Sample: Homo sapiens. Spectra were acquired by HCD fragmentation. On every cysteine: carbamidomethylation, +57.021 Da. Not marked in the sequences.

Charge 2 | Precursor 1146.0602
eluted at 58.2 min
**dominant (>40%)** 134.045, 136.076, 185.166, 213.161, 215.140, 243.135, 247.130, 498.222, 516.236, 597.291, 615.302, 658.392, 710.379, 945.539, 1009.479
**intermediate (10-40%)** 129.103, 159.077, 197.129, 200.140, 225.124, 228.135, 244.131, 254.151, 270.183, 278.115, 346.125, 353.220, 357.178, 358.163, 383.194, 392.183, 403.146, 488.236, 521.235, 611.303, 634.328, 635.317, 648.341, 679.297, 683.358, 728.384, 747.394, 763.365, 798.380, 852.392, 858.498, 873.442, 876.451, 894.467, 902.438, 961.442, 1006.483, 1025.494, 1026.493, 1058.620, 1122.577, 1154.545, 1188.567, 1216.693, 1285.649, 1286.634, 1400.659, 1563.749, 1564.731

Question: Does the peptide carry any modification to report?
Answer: No modification to report.

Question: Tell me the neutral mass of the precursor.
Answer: Evaluating 2 × (m/z − 1.00728) gives 2290.106 Da.

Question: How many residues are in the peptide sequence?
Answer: 19 residues.

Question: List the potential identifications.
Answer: VLGTEDLYDYIDKYNIELD
Certainty: 99%

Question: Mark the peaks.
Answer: y1 (134.045); immonium Y (136.076); int GT (159.077); a2 (185.166); int NI-CO (200.140); b2 (213.161); int IE-CO (215.140); int IE-H2O (225.124); int NI (228.135); int IE (243.135); int DK (244.131); y2 (247.130); b3 (270.183); int YN (278.115); int TED (346.125); b4-H2O (353.220); int NIE (357.178); y3-H2O (358.163); int DLY (392.183); int GTED (403.146); int DKYN (521.235); b6-H2O (597.291); b6 (615.302); b7-H2O (710.379); b7 (728.384); b13²⁺ (763.365); b8-H2O (873.442); y7-H2O (876.451); y7 (894.467); b9 (1006.483); y8 (1009.479); y9 (1122.577); y10 (1285.649); y11 (1400.659); y12 (1563.749)

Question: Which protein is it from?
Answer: Casein kinase II subunit alpha (CSNK2A1, P68400), residues 248 to 266.